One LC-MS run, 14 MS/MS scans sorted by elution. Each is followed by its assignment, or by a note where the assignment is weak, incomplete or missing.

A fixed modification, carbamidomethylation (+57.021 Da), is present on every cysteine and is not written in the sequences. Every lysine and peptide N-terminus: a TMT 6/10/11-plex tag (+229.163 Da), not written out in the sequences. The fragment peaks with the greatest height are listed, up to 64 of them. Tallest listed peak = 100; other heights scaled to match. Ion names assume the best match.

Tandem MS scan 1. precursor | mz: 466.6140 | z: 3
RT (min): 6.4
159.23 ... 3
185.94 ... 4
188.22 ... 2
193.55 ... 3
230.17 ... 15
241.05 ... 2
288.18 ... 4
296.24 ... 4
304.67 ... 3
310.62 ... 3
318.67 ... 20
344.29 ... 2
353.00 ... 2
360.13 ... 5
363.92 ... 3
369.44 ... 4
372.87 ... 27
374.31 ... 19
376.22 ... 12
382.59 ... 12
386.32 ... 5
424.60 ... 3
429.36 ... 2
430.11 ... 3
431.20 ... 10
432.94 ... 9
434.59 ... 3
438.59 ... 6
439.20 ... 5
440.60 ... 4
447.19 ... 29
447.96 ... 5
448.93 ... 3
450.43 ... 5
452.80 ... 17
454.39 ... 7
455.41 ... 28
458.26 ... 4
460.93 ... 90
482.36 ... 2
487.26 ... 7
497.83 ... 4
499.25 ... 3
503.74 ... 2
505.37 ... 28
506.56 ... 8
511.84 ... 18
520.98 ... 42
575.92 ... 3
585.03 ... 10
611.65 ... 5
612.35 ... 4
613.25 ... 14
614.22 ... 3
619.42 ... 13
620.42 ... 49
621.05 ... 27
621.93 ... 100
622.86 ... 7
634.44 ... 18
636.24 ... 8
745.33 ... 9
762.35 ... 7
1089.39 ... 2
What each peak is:
m/z 376.22: y1
m/z 505.37: y2
m/z 634.44: y3
m/z 762.35: y4
m/z 450.43: y5++
m/z 386.32: b1
m/z 499.25: b2
m/z 636.24: b3
m/z 318.67: b3++
m/z 382.59: b4++
m/z 447.19: b5++
m/z 511.84: b6++
m/z 487.26: y2-H2O
m/z 745.33: y4-NH3
m/z 372.87: y4-H2O++
m/z 482.36: b2-NH3
m/z 619.42: b3-NH3
m/z 460.93: parent-H2O+++
m/z 506.56: y2 iso1
Possible peptides: {"RIHQEEK": 0.99}
Elemental formula: C55[13C]8H106N16[15N]2O17
Precursor error: +0.7 ppm
Intensity explained: 41%
Precursor neutral mass: 1396.820 Da
Stretches of unproven order: none

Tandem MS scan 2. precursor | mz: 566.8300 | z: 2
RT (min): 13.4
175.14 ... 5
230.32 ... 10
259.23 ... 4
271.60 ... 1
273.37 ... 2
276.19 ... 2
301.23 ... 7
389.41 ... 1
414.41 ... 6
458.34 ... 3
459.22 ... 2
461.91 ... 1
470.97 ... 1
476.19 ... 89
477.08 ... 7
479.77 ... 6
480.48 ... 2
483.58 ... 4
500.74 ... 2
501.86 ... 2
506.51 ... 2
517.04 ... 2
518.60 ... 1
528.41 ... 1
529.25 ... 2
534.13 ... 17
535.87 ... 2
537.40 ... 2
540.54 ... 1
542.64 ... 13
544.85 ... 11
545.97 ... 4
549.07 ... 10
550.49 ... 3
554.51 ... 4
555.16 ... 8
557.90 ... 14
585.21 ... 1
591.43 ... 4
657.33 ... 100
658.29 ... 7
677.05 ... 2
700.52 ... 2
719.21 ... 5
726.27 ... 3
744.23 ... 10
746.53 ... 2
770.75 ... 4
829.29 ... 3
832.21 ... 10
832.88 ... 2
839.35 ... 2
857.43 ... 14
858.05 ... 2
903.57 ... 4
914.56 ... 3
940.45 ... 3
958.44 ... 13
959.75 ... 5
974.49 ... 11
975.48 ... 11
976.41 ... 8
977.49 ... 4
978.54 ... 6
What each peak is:
m/z 175.14: y1
m/z 476.19: y4
m/z 591.43: y5
m/z 719.21: y6
m/z 832.21: y7
m/z 301.23: b1
m/z 414.41: b2
m/z 657.33: b4
m/z 958.44: b7
m/z 458.34: y4-H2O
m/z 940.45: b7-H2O
m/z 557.90: parent-H2O++
m/z 477.08: y4 iso1
m/z 658.29: b4 iso1
Possible peptides: {"ALQDTTVR": 0.70, "ALQDTVTR": 0.10}
The order of two neighbouring residues is in doubt.
Precursor neutral mass: 1131.645 Da

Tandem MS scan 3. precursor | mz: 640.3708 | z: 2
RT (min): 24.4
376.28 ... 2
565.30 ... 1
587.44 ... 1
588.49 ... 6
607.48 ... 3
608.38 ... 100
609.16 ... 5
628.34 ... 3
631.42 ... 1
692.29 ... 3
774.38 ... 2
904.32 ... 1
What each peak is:
m/z 376.28: y1
m/z 588.49: y3
m/z 692.29: b4
Possible peptides: {"M(+15.99)EADLVK": 0.90}
Elemental formula: C50[13C]8H100N10[15N]2O17S
Precursor error: +0.9 ppm
Intensity explained: 9%
Taxon: Mus musculus
Precursor neutral mass: 1278.727 Da
Stretches of unproven order: M1-D4, L5-V6

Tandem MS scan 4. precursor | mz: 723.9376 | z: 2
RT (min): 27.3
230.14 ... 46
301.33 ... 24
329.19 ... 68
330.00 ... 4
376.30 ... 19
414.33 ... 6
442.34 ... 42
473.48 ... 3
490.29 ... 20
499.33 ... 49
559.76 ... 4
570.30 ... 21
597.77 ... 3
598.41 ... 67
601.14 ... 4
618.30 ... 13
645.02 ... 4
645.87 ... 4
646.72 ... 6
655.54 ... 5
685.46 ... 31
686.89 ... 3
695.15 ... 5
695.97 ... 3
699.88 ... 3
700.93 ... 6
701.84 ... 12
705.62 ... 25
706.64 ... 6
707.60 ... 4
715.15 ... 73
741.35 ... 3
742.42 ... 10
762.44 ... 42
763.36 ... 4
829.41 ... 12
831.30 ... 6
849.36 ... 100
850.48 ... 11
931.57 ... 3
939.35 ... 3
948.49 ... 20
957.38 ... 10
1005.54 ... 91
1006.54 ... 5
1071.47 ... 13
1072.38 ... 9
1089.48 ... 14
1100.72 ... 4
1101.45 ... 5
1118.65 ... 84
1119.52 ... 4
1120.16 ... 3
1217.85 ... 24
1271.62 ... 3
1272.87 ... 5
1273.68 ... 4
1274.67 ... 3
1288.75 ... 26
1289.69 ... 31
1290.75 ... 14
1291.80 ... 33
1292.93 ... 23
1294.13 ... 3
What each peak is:
m/z 376.30: y1
m/z 490.29: y2
m/z 618.30: y3
m/z 762.44: y5
m/z 849.36: y6
m/z 948.49: y7
m/z 1005.54: y8
m/z 1118.65: y9
m/z 559.76: y9++
m/z 329.19: b1
m/z 442.34: b2
m/z 499.33: b3
m/z 598.41: b4
m/z 685.46: b5
m/z 742.42: b6
m/z 829.41: b7
m/z 1071.47: b9
m/z 931.57: y7-NH3
m/z 1100.72: y9-H2O
m/z 301.33: a1
m/z 414.33: a2
m/z 570.30: a4
m/z 715.15: parent-H2O++
m/z 763.36: y5 iso1
m/z 850.48: y6 iso1
m/z 1006.54: y8 iso1
m/z 1072.38: b9 iso1
m/z 1119.52: y9 iso1
Possible peptides: {"VLGVSGSQNK": 0.99}
Elemental formula: C57[13C]8H113N15[15N]2O19
Precursor error: -0.1 ppm
Intensity explained: 70%
Taxon: Mus musculus
Precursor neutral mass: 1445.861 Da
Stretches of unproven order: none

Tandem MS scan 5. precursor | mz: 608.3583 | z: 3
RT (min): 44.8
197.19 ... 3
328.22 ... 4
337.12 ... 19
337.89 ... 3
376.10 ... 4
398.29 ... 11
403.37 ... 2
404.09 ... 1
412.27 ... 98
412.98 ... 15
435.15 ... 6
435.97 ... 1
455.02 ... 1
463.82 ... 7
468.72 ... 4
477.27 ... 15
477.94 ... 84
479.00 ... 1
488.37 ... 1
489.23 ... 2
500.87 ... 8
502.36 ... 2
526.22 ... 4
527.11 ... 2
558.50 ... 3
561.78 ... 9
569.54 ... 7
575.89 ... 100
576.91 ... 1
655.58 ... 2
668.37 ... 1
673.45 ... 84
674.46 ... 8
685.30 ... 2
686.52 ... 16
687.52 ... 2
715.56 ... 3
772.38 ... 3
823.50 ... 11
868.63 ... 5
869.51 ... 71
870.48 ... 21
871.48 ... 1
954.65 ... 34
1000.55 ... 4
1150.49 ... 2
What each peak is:
m/z 376.10: y1
m/z 489.23: y2
m/z 673.45: y4
m/z 337.12: y4++
m/z 772.38: y5
m/z 869.51: y6
m/z 435.15: y6++
m/z 1000.55: y7
m/z 500.87: y7++
m/z 569.54: y8++
m/z 686.52: b4
m/z 823.50: b5
m/z 412.27: b5++
m/z 954.65: b6
m/z 477.94: b6++
m/z 526.22: b7++
m/z 1150.49: b8
m/z 575.89: b8++
m/z 468.72: b6-H2O++
m/z 715.56: b11-H2O++
m/z 674.46: y4 iso1
m/z 687.52: b4 iso1
m/z 870.48: y6 iso1
Possible peptides: {"SQLQHMPVPSIK": 0.99}
Elemental formula: C76[13C]8H141N19[15N]2O21S
Precursor error: -0.5 ppm
Intensity explained: 87%
Taxon: Mus musculus
Precursor neutral mass: 1822.053 Da
Stretches of unproven order: S1-Q4, P9-S10

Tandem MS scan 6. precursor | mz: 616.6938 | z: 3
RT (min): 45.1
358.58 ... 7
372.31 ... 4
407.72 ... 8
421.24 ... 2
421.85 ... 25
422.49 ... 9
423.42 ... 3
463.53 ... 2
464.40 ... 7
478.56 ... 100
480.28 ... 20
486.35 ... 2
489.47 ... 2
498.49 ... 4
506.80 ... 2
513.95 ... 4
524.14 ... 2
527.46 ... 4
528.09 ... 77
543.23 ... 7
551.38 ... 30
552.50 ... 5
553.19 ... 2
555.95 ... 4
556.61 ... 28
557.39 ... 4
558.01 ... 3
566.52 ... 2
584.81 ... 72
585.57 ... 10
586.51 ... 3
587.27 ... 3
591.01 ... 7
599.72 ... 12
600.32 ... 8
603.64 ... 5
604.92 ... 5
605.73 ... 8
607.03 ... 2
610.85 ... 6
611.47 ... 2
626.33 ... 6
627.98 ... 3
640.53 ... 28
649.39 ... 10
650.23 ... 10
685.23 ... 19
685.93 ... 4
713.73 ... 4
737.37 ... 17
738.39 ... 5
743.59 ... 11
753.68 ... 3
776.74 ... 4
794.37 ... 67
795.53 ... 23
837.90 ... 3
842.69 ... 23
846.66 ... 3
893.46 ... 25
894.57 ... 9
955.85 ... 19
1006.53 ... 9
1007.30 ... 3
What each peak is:
m/z 480.28: y4
m/z 551.38: y5
m/z 650.23: y6
m/z 737.37: y7
m/z 794.37: y8
m/z 893.46: y9
m/z 1006.53: y10
m/z 743.59: b6
m/z 842.69: b7
m/z 421.85: b7++
m/z 478.56: b8++
m/z 528.09: b9++
m/z 556.61: b10++
m/z 599.72: b11++
m/z 649.39: b12++
m/z 685.23: b13++
m/z 626.33: b5-H2O
m/z 640.53: b12-H2O++
m/z 552.50: y5 iso1
m/z 738.39: y7 iso1
m/z 795.53: y8 iso1
m/z 894.57: y9 iso1
Possible peptides: {"RGGGSVVIVGSVAGFTR": 0.99}
Elemental formula: C78[13C]4H139N24[15N]O23
Precursor error: +0.8 ppm
Intensity explained: 68%
Taxon: Mus musculus
Precursor neutral mass: 1847.060 Da
Stretches of unproven order: R1-V6, G14-R17

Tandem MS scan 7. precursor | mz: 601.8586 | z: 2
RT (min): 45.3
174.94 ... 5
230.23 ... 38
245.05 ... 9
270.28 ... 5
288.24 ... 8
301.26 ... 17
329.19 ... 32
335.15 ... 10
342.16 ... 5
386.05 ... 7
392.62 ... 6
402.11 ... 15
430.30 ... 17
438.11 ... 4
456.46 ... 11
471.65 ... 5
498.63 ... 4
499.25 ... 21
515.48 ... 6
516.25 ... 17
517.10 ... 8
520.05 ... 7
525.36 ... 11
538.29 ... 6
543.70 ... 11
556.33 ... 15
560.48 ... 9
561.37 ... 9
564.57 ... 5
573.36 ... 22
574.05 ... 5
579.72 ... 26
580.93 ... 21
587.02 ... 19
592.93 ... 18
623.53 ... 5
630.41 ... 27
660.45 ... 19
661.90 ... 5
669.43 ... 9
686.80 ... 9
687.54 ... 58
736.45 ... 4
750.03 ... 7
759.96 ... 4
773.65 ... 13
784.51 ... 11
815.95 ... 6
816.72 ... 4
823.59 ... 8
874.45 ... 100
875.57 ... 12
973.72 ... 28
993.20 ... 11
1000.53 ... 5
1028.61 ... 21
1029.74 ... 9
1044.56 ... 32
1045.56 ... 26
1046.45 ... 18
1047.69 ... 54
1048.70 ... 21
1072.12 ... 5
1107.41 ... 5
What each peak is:
m/z 516.25: y4
m/z 573.36: y5
m/z 660.45: y6
m/z 874.45: y8
m/z 329.19: b1
m/z 430.30: b2
m/z 630.41: b4
m/z 687.54: b5
m/z 784.51: b6
m/z 1028.61: b8
m/z 499.25: y4-NH3
m/z 556.33: y5-NH3
m/z 525.36: b3-H2O
m/z 669.43: b5-H2O
m/z 301.26: a1
m/z 515.48: a3
m/z 1000.53: a8
m/z 592.93: parent-H2O++
m/z 875.57: y8 iso1
m/z 1029.74: b8 iso1
Possible peptides: {"VTLSGPPFR": 0.99}
Elemental formula: C53[13C]4H92N13[15N]O14
Precursor error: +0.4 ppm
Intensity explained: 46%
Taxon: Mus musculus
Precursor neutral mass: 1201.703 Da
Stretches of unproven order: P7-F8

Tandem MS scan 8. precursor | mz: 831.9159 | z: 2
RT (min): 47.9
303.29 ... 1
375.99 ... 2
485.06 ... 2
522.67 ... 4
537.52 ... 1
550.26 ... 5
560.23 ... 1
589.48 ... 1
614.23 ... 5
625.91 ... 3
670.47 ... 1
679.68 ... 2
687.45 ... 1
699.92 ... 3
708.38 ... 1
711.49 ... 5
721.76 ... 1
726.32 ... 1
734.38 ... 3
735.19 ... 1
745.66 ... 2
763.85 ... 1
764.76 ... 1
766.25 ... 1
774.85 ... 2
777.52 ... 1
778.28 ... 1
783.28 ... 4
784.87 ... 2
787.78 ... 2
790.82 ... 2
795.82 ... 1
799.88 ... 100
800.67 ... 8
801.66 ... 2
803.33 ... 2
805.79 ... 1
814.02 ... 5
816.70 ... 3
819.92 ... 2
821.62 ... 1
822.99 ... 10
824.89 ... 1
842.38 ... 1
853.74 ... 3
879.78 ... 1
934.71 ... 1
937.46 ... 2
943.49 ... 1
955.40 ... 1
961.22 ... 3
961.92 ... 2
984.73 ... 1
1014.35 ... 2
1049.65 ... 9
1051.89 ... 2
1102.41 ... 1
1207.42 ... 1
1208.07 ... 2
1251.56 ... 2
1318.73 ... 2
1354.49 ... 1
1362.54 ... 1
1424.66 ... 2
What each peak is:
m/z 614.23: y4
m/z 1318.73: y10
m/z 1049.65: b7
m/z 711.49: y5-H2O
m/z 822.99: parent-H2O++
Possible peptides: {"DSYLILDEYM(+15.99)R": 0.90}
Elemental formula: C71[13C]4H116N15[15N]O24S
Precursor error: -0.1 ppm
Intensity explained: 13%
Precursor neutral mass: 1661.817 Da
Stretches of unproven order: S2-D7, E8-R11

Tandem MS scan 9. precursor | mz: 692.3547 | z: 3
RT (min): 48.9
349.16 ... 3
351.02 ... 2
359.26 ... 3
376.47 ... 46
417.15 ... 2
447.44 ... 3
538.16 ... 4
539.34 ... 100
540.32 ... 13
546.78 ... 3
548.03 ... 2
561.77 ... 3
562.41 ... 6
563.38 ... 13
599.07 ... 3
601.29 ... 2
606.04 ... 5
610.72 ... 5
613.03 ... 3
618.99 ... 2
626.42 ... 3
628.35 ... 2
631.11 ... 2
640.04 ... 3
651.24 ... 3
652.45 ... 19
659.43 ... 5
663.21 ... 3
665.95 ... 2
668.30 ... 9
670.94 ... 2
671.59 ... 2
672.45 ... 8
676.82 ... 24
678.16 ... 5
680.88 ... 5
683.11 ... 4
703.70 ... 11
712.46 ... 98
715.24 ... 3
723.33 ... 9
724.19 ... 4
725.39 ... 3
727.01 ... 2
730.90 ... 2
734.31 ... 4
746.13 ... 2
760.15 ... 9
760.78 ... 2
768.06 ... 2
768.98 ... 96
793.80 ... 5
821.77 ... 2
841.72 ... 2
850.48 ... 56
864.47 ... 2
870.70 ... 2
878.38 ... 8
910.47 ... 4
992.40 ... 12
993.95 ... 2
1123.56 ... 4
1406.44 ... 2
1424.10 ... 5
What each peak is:
m/z 376.47: y1
m/z 539.34: y2
m/z 652.45: y3
m/z 723.33: y4
m/z 680.88: y9++
m/z 601.29: b3
m/z 715.24: b4
m/z 878.38: b5
m/z 992.40: b6
m/z 1123.56: b7
m/z 562.41: b7++
m/z 676.82: b9++
m/z 712.46: b10++
m/z 768.98: b11++
m/z 850.48: b12++
m/z 359.26: y1-NH3
m/z 760.15: b11-H2O++
m/z 540.32: y2 iso1
m/z 724.19: y4 iso1
Possible peptides: {"LEENYNMNDALYK": 0.99}
Elemental formula: C86[13C]8H145N19[15N]2O29S
Precursor error: -1.2 ppm
Intensity explained: 76%
Precursor neutral mass: 2074.042 Da
Stretches of unproven order: L1-E3, N8-D9

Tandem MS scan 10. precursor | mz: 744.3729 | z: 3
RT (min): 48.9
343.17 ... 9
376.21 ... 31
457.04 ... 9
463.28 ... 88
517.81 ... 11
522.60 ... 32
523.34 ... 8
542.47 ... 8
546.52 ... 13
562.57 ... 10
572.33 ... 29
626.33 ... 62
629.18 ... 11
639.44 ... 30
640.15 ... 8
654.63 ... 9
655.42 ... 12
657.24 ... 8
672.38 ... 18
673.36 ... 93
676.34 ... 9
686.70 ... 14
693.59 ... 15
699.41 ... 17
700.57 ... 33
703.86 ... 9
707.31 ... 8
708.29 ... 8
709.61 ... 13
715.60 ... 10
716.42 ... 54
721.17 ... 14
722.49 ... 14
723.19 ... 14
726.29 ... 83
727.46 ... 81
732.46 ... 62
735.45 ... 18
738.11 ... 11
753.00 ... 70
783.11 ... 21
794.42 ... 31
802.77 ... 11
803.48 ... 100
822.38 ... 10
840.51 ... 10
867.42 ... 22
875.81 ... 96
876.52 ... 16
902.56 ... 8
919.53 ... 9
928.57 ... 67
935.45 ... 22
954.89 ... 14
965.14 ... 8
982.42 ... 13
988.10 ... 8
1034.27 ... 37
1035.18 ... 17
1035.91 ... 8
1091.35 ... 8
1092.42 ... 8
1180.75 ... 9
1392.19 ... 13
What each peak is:
m/z 376.21: y1
m/z 463.28: y2
m/z 626.33: y3
m/z 840.51: y5
m/z 735.45: b4
m/z 935.45: b6
m/z 1034.27: b7
m/z 517.81: b7++
m/z 1091.35: b8
m/z 546.52: b8++
m/z 639.44: b9++
m/z 753.00: b11++
m/z 803.48: b12++
m/z 928.57: b14++
m/z 822.38: y5-H2O
m/z 794.42: b12-H2O++
m/z 875.81: b13-H2O++
m/z 919.53: b14-H2O++
m/z 707.31: a4
m/z 1035.18: b7 iso1
Possible peptides: {"SECEAEVGWNLTYSK": 0.99}
Elemental formula: C92[13C]8H153N21[15N]2O32S
Precursor error: -0.6 ppm
Intensity explained: 46%
Taxon: Mus musculus
Precursor neutral mass: 2230.097 Da
Stretches of unproven order: S1-E4, A5-E6

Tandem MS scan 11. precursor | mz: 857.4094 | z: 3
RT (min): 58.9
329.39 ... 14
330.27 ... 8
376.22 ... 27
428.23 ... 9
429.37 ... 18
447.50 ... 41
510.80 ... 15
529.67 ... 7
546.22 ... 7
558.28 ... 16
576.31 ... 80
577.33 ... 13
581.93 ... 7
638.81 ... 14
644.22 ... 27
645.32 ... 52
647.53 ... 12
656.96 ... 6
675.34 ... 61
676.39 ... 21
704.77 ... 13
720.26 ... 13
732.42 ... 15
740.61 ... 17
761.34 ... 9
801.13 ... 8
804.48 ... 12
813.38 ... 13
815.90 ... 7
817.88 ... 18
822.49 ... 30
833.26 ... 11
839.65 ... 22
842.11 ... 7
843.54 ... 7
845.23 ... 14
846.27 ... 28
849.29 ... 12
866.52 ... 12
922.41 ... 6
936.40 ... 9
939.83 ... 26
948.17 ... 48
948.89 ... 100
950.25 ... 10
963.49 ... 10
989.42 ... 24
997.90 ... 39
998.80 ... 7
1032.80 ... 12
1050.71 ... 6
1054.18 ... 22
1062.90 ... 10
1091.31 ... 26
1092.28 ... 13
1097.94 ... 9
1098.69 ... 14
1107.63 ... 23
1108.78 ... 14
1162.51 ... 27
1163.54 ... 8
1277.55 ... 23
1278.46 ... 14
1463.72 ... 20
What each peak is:
m/z 376.22: y1
m/z 447.50: y2
m/z 576.31: y3
m/z 675.34: y4
m/z 822.49: y5
m/z 936.40: y6
m/z 1050.71: y7
m/z 1107.63: y8
m/z 647.53: y9++
m/z 704.77: y10++
m/z 740.61: y11++
m/z 720.26: b4
m/z 849.29: b5
m/z 963.49: b6
m/z 546.22: b8++
m/z 1162.51: b9
m/z 581.93: b9++
m/z 1277.55: b10
m/z 1463.72: b11
m/z 732.42: b11++
m/z 817.88: b13++
m/z 948.89: b15++
m/z 997.90: b16++
m/z 1097.94: b18++
m/z 429.37: y2-H2O
m/z 558.28: y3-H2O
m/z 804.48: y13++ or y5-H2O
m/z 577.33: y3 iso1
m/z 676.39: y4 iso1
m/z 1108.78: y8 iso1
m/z 1163.54: b9 iso1
m/z 1278.46: b10 iso1
Possible peptides: {"CCGLENGAADWGNNFVEAK": 0.99}
Elemental formula: C104[13C]8H170N28[15N]2O35S2
Precursor error: -1.2 ppm
Intensity explained: 59%
Taxon: Mus musculus
Precursor neutral mass: 2569.206 Da
Stretches of unproven order: C1-L4, G7-A8

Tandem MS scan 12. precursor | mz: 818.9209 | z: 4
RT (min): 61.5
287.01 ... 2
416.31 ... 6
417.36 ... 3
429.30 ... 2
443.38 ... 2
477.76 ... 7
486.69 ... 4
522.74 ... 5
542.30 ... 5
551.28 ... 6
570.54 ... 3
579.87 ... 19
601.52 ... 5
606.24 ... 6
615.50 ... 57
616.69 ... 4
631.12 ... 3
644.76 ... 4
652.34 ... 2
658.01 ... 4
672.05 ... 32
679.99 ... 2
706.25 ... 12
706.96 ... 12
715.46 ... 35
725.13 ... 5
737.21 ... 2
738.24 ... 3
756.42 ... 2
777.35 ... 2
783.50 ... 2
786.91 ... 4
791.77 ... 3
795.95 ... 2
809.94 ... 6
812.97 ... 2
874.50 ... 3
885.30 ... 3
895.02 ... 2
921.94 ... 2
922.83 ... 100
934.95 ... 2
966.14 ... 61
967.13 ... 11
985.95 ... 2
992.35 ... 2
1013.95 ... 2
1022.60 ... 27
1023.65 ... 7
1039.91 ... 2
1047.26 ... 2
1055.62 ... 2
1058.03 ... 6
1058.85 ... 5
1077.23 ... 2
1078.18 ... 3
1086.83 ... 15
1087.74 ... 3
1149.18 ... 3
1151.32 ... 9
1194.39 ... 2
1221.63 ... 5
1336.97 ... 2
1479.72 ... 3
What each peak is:
m/z 922.83: y16++
m/z 966.14: y17++
m/z 1022.60: y18++
m/z 1058.03: y19++
m/z 1086.83: y20++
m/z 1151.32: y21++
m/z 885.30: b6
m/z 443.38: b6++
m/z 551.28: b8++
m/z 579.87: b9++
m/z 672.05: b11++
m/z 715.46: b12++
m/z 615.50: b10++ or y16+++
Possible peptides: {"GHSTCLSEGALSPDGTVLATASHDGFVK": 0.90}
Elemental formula: C135[13C]8H228N36[15N]2O47S
Precursor error: -0.1 ppm
Intensity explained: 65%
Taxon: Mus musculus
Precursor neutral mass: 3271.654 Da
Stretches of unproven order: G1-L6, P13-K28

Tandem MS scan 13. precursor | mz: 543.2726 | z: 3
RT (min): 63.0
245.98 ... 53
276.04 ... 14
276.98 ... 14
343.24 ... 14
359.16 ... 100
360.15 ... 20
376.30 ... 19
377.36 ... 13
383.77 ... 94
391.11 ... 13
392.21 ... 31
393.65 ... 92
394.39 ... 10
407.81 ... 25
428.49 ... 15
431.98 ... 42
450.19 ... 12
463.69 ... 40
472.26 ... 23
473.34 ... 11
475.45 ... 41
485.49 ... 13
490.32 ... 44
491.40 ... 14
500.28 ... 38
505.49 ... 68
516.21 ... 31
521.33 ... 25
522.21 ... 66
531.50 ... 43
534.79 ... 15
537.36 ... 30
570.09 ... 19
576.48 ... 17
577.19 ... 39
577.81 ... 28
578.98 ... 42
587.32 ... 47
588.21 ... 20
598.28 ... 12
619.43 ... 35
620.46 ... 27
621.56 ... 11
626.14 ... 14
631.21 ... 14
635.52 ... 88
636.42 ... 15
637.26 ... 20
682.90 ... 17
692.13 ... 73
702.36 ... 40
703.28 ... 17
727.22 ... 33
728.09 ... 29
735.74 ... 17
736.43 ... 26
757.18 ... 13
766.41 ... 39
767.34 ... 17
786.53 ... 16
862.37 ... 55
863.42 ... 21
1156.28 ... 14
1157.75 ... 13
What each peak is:
m/z 359.16: y3
m/z 472.26: y4
m/z 587.32: y5
m/z 702.36: y6
m/z 862.37: y7
m/z 431.98: y7++
m/z 505.49: y8++
m/z 490.32: b2
m/z 619.43: b3
m/z 766.41: b4
m/z 463.69: b5++
m/z 521.33: b6++
m/z 578.98: b7++
m/z 635.52: b8++
m/z 692.13: b9++
m/z 727.22: b10++
m/z 682.90: b9-H2O++
m/z 626.14: y10++ or b8-H2O++
m/z 537.36: parent-H2O+++
m/z 360.15: y3 iso1
m/z 491.40: b2 iso1
m/z 588.21: y5 iso1
m/z 703.28: y6 iso1
m/z 767.34: b4 iso1
m/z 863.42: y7 iso1
Possible peptides: {"FLEM(+15.99)CDDLLAR": 0.99}
Elemental formula: C67[13C]4H115N16[15N]O22S2
Precursor error: +0.7 ppm
Intensity explained: 49%
Taxon: Mus musculus
Precursor neutral mass: 1626.796 Da
Stretches of unproven order: F1-L2

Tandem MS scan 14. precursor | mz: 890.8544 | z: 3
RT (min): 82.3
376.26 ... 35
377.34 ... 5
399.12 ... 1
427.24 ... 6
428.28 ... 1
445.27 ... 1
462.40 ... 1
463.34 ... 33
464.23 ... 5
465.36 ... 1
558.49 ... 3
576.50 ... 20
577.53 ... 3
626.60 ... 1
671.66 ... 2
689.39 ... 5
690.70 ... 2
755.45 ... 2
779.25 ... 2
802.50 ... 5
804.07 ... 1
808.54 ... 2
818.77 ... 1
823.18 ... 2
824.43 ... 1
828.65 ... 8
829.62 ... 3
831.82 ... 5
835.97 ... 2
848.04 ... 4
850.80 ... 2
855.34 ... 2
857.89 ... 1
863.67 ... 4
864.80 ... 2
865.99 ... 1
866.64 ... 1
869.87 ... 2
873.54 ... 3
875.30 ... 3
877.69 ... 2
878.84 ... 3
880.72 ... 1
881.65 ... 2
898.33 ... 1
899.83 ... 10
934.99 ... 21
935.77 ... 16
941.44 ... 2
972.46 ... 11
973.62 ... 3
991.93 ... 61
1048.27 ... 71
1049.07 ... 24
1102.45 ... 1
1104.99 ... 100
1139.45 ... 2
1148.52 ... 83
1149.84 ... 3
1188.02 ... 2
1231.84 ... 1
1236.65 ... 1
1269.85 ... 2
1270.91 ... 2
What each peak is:
m/z 376.26: y1
m/z 463.34: y2
m/z 576.50: y3
m/z 689.39: y4
m/z 802.50: y5
m/z 972.46: b8
m/z 828.65: b15++
m/z 934.99: b18++
m/z 991.93: b19++
m/z 1048.27: b20++
m/z 1104.99: b21++
m/z 1148.52: b22++
m/z 899.83: y16++ or b17++
m/z 377.34: y1 iso1
m/z 464.23: y2 iso1
m/z 577.53: y3 iso1
m/z 973.62: b8 iso1
Possible peptides: {"AASQGTQVPTVTEGVAAALLLSK": 0.90}
Elemental formula: C112[13C]8H206N28[15N]2O37
Precursor error: +1.7 ppm
Intensity explained: 78%
Taxon: Mus musculus
Precursor neutral mass: 2669.541 Da
Stretches of unproven order: A1-V8, P9-V15

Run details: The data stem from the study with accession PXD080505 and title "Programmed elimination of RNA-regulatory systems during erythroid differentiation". Organisms in this study: Homo sapiens and Mus musculus. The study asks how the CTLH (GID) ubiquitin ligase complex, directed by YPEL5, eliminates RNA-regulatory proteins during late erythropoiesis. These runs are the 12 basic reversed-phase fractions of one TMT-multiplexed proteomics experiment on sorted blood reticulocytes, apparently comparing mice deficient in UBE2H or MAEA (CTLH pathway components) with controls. Recorded for this sample: material: sorted blood reticulocytes; method: TMT multiplexed, SPS-MS3 with FAIMS; fraction: BPRP fraction 02. Protein cleavage by trypsin. Fragmented using CID. Fragments were measured at unit resolution, so match them within 0.5 m/z.